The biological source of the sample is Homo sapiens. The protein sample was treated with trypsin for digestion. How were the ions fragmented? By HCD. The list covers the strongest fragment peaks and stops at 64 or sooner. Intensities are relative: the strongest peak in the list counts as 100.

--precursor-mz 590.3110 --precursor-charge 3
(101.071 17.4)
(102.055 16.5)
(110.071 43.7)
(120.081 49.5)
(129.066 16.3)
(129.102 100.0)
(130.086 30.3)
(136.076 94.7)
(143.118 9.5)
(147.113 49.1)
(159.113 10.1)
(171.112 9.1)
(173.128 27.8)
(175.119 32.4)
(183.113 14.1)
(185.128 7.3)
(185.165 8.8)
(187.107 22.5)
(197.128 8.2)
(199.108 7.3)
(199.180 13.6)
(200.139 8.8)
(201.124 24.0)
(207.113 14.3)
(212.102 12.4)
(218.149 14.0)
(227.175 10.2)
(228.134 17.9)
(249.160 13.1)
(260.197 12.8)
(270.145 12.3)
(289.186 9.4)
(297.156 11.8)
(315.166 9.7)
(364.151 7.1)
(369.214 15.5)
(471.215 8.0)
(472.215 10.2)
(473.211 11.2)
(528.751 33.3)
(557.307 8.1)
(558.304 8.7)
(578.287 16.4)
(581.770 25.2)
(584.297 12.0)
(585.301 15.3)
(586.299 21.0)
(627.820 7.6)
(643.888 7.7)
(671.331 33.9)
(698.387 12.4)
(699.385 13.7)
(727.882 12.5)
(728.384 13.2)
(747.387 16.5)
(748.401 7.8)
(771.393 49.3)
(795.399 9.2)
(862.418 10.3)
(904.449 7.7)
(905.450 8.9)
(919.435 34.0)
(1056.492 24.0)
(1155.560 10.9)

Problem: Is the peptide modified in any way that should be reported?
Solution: Yes, it is modified: deamidation on N11.

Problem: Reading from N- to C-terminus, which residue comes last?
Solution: Lysine (K).

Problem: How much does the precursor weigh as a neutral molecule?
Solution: 1767.911 Da, which is the difference m/z − 1.00728 multiplied by 3.

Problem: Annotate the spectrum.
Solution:
- y1, 147.113
- y2, 218.149
- y3, 289.186
- y7, 747.387
- y8, 862.418
- y9, 919.435
- y10, 1056.492
- y10^2, 528.751
- y11, 1155.560
- y11^2, 578.287
- y12^2, 627.820
- y13^2, 671.331
- y14^2, 727.882
- y15^2, 771.393
- b2, 129.066
- b3, 228.134
- b4, 315.166
- y1-H2O, 129.102
- y1-NH3, 130.086
- y2-NH3, 201.124
- b4-H2O, 297.156
- a2, 101.071
- a3, 200.139
- prec-H2O^3, 584.297
- VS-CO internal, 159.113
- VS internal, 187.107
- imm E, 102.055
- imm H, 110.071
- y14^2+i, 728.384

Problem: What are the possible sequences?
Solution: AGVSISVVHGN[Deamidated]LSEEAAK
Assignment confidence: high, 99%

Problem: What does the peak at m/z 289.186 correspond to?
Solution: What appears at m/z 289.186 is y3, namely the last 3 residues (AAK), charge 1+.

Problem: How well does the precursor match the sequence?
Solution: A theoretical m/z of 590.3074 puts the error at +6.1 ppm.

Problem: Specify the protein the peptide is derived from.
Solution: Oxygen-dependent coproporphyrinogen-III oxidase, mitochondrial (CPOX, P36551), residues 203 to 220.

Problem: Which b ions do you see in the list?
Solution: b2, b3 and b4.